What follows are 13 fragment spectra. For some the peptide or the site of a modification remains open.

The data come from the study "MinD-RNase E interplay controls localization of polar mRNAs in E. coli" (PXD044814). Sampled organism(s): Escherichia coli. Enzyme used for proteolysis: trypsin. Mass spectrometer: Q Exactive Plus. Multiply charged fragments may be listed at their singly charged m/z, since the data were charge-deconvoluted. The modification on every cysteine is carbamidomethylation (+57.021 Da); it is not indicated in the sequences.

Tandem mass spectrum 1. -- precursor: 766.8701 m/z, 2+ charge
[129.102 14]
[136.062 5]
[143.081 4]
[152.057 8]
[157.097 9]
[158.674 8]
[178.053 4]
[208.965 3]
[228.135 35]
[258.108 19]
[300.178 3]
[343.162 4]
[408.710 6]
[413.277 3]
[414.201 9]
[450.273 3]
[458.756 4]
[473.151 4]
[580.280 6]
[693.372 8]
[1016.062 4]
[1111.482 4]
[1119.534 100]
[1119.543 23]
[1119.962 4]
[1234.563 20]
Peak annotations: 129.102 [a2], 157.097 [b2], 228.135 [b3], 258.108 [int(AAD)], 414.201 [b5], 580.280 [y5], 693.372 [y6], 1119.543 [y10], 1234.563 [y11]
Rank 1: GVAADPDDVLFSGNR
How sure: 90%
Explained intensity: 46%
Backbone bonds with an ion: 6 of 14
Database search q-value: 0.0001
Protein match: DNA translocase FtsK (ftsK, Q8X5H9)
Stretches of unproven order: G1-V2, P6-V9, F11-R15

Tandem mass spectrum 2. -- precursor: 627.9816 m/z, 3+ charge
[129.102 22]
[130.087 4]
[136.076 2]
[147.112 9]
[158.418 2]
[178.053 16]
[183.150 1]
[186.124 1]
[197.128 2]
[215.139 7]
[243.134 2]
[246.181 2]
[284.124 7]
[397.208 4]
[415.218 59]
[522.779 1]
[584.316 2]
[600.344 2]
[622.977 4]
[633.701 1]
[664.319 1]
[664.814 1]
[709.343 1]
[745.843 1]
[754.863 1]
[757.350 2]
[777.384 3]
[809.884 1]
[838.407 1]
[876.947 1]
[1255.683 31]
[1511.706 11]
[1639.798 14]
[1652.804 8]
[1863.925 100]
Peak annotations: 129.102 [y1-H2O], 130.087 [y1-NH3], 136.076 [Imm-Y], 147.112 [y1], 215.139 [a2], 243.134 [b2], 246.181 [y2], 522.779 [b9 2+], 664.319 [b12-H2O 2+], 664.814 [b12-NH3 2+], 709.343 [y6], 745.843 [b13-H2O 2+], 754.863 [b13 2+], 809.884 [b14-H2O 2+], 838.407 [y7], 876.947 [y15 2+], 1511.706 [y13], 1639.798 [y14]
Rank 1: EIKFRPGTDEGDYQVK
How sure: 99%
Explained intensity: 26%
Backbone bonds with an ion: 8 of 15
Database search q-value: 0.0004
Protein match: Translation initiation factor IF-3 (infC, P0A709)
Stretches of unproven order: F4-D9, G11-Y13

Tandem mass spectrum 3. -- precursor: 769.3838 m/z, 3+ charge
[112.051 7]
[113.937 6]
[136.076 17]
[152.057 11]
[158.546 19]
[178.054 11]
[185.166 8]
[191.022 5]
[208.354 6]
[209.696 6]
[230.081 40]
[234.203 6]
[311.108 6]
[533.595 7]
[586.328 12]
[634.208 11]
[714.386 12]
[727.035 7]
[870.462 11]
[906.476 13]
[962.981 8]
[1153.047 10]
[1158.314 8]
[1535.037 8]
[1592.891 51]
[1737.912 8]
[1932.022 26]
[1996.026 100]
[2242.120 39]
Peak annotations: 136.076 [Imm-Y], 311.108 [b2], 870.462 [y17 2+], 1592.891 [y16], 1996.026 [y20]
Rank 1: YM[Oxidation]ANAM[Oxidation]GPEGVRVNAISAGPIR
How sure: 60%

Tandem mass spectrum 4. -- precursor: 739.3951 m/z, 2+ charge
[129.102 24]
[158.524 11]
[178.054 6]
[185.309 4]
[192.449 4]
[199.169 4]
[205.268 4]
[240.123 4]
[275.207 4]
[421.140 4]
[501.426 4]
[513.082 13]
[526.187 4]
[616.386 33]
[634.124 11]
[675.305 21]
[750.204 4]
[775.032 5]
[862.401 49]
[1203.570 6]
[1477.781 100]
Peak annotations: 129.102 [y1-H2O], 275.207 [y2], 616.386 [y5], 862.401 [b7], 1203.570 [b10], 1477.781 [prec]
Rank 1: AYNRELDPMIKK
How sure: 60%

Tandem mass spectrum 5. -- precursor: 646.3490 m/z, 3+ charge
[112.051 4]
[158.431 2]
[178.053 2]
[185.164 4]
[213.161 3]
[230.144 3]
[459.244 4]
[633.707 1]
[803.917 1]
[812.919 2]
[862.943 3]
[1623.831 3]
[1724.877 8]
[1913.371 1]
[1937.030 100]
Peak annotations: 185.164 [a2], 213.161 [b2], 230.144 [y3 2+], 803.917 [b16 2+], 862.943 [y16 2+], 1623.831 [y15], 1724.877 [y16], 1937.030 [prec]
Rank 1: LVTPGIRPQGSEAGDQRR
How sure: 60%

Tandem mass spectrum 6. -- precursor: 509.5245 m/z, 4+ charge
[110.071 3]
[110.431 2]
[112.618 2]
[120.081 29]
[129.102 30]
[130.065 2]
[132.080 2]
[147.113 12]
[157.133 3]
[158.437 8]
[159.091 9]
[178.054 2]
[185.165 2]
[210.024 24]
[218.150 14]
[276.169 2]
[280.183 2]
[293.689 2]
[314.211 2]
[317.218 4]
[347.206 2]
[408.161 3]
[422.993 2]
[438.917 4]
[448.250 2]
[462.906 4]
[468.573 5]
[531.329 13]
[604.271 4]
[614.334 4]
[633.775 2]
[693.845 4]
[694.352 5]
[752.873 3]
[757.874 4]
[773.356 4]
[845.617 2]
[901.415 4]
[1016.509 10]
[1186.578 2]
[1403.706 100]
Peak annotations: 120.081 [Imm-F], 129.102 [y1-H2O], 147.113 [y1], 159.091 [Imm-W], 218.150 [y2], 276.169 [b2], 317.218 [y3], 347.206 [b3], 468.573 [y12 3+], 531.329 [b5], 614.334 [y5-NH3], 693.845 [y12-NH3 2+], 694.352 [b13-NH3 2+], 752.873 [y13 2+], 1403.706 [y12]
Rank 1: FKAIATPDRAAFDQWVAK
How sure: 90%
Explained intensity: 70%
Backbone bonds with an ion: 7 of 17
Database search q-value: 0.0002
Protein match: Cytochrome bo(3) ubiquinol oxidase subunit 2 (cyoA, P0ABJ1)
Stretches of unproven order: F1-K2, I4-A5, P7-W15

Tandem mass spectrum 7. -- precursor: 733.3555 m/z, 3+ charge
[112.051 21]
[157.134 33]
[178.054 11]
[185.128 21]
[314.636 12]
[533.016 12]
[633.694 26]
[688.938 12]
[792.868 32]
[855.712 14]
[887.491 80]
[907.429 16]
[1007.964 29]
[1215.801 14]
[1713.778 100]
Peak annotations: 157.134 [a2], 185.128 [b2], 792.868 [y14 2+], 1713.778 [y15]
Rank 1: ALNSVEASQPHQDQMEKSAK
How sure: 60%

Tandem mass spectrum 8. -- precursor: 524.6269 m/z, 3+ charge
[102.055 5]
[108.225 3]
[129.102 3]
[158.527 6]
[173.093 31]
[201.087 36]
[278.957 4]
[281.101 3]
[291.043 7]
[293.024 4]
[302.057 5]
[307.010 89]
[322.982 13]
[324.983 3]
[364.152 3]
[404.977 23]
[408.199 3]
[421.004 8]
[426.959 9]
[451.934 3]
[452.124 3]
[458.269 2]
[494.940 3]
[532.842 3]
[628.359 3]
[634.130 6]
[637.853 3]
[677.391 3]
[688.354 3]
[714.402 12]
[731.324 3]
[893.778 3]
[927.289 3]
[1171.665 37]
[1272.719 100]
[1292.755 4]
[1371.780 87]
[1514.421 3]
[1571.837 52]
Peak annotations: 102.055 [Imm-E], 129.102 [y1-H2O], 173.093 [a2], 201.087 [b2], 677.391 [y12-H2O 2+], 714.402 [y5], 1171.665 [y10], 1272.719 [y11], 1371.780 [y12]
Rank 1: AEVTGSGKKPWRQK
How sure: 90%
Explained intensity: 53%
Backbone bonds with an ion: 4 of 13
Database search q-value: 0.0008
Protein match: Large ribosomal subunit protein uL4 (rplD, P60725)
Stretches of unproven order: A1-E2, G5-K9, P10-K14

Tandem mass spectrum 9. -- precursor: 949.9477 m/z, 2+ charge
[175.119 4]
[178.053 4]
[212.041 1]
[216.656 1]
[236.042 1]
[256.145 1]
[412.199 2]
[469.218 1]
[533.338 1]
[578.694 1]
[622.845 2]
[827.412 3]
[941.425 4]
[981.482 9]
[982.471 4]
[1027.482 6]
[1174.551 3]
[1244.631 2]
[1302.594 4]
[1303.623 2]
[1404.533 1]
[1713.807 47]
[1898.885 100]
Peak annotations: 175.119 [y1], 412.199 [int(PWQ)], 469.218 [b4], 827.412 [y7], 941.425 [prec-NH3 2+], 1027.482 [y9], 1174.551 [y10], 1302.594 [y11], 1713.807 [y14], 1898.885 [prec]
Rank 1: ANPWQQFAETHNKGDR
How sure: 90%
Explained intensity: 85%
Backbone bonds with an ion: 7 of 15
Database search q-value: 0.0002
Protein match: Small ribosomal subunit protein bS1 (rpsA, P0AG69)
Stretches of unproven order: A1-N2, P3-W4, A8-E9, T10-D15

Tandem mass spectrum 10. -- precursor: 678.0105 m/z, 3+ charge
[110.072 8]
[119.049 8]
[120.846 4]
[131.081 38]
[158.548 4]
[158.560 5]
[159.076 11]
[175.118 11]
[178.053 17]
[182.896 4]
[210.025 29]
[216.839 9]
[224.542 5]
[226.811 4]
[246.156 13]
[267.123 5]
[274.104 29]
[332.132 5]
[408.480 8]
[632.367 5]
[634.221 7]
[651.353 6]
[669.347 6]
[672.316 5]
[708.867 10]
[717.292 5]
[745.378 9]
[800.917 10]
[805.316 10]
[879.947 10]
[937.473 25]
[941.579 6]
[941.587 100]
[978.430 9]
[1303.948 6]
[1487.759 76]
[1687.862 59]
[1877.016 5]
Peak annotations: 131.081 [a2], 159.076 [b2], 175.118 [y1], 274.104 [b3], 651.353 [y11 2+], 708.867 [y12 2+], 800.917 [y14 2+], 879.947 [y16 2+], 937.473 [y17 2+], 941.587 [y8], 1487.759 [y13], 1687.862 [y15]
Rank 1: SADASLADMNDPSLITVRR
How sure: 99%
Explained intensity: 66%
Backbone bonds with an ion: 9 of 18
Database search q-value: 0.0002
Protein match: Protein HemX (hemX, P09127)
Stretches of unproven order: S1-A2, M9-D11, P12-R18

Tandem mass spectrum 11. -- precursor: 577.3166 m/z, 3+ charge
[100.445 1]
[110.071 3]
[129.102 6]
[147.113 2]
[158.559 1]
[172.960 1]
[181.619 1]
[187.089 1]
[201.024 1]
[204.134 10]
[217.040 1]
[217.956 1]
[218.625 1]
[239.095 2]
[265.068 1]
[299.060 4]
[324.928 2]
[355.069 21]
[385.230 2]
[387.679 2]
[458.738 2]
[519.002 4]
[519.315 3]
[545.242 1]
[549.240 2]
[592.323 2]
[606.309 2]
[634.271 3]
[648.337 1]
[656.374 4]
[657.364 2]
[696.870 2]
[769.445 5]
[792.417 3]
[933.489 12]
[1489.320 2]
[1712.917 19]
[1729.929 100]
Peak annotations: 110.071 [Imm-H], 129.102 [y1-H2O], 147.113 [y1], 204.134 [y2], 385.230 [y7 2+], 387.679 [b6-NH3 2+], 519.315 [y5], 549.240 [b4], 606.309 [b10 2+], 648.337 [b11-NH3 2+], 656.374 [y6], 696.870 [y13-H2O 2+], 769.445 [y7], 792.417 [b14 2+], 1729.929 [prec]
Rank 1: YRNDKNGIIHTTIGK
How sure: 90%
Explained intensity: 63%
Backbone bonds with an ion: 6 of 14
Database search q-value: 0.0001
Protein match: Large ribosomal subunit protein uL1 (rplA, P0A7L2)
Stretches of unproven order: Y1-D4, K5-I8, T11-I13

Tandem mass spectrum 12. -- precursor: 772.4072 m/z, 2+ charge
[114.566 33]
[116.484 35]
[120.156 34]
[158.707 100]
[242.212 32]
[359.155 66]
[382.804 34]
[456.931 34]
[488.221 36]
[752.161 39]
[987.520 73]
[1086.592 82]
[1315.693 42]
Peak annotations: 359.155 [b3], 987.520 [y8], 1086.592 [y9]
Rank 1: TQEVVAQEQKDLR
How sure: 90%
Explained intensity: 35%
Backbone bonds with an ion: 3 of 12
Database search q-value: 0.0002
Protein match: Chain length determinant protein (wzzB, P76372)
Stretches of unproven order: T1-E3, A6-R13

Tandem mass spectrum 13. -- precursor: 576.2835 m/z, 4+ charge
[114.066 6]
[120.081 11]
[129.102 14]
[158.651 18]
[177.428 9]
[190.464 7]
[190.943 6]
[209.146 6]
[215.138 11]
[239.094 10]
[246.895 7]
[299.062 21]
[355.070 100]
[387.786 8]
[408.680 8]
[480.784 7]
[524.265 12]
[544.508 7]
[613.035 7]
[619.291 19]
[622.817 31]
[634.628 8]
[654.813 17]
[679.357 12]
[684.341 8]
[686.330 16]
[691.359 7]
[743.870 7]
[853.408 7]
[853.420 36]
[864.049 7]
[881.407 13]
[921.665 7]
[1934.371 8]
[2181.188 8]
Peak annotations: 120.081 [Imm-F], 524.265 [b9-H2O 2+], 619.291 [y10 2+], 622.817 [y11-CH4SO 2+], 654.813 [y11 2+], 853.420 [a7], 881.407 [b7]
Rank 1: VFERDSFLASLTEAEREM[Oxidation]R
How sure: 60%